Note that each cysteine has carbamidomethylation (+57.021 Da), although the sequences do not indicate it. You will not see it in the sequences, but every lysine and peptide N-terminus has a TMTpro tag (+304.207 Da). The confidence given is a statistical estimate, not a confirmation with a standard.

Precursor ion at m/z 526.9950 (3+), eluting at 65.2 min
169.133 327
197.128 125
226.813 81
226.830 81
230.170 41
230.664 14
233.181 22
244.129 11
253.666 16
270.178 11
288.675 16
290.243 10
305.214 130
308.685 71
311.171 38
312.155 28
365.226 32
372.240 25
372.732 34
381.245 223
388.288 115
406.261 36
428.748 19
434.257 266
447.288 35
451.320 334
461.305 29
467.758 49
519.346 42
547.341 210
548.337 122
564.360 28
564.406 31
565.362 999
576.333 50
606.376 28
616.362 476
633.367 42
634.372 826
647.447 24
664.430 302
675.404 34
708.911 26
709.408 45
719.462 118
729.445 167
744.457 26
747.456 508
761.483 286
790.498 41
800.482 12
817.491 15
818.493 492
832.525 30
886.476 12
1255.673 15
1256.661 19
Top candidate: EISLAPVNK
Confidence in the match: very strong
Modified residues: only the fixed ones | Theoretical neutral mass: 1577.9638 Da | Explained intensity: 86% | Neutral mass: 1577.963 Da | Residues the ladder does not order: none
Fragment annotation:
* 169.133 = internal-PV-CO
* 197.128 = internal-PV
* 305.214 = cleaved tag
* 311.171 = internal-PVN
* 372.732 = y4-NH3++
* 381.245 = y4++
* 406.261 = a1
* 434.257 = b1
* 451.320 = y1
* 519.346 = a2
* 547.341 = b2
* 548.337 = y2-NH3
* 564.360 = y8-H2O++
* 565.362 = y2
* 606.376 = a3
* 616.362 = b3-H2O
* 634.372 = b3
* 664.430 = y3
* 719.462 = a4
* 729.445 = b4-H2O
* 744.457 = y4-NH3
* 747.456 = b4
* 761.483 = y4
* 790.498 = a5
* 800.482 = b5-H2O
* 818.493 = b5
* 832.525 = y5

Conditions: Proteins were subjected to digestion with trypsin. Acquisition was done on Orbitrap Fusion Lumos.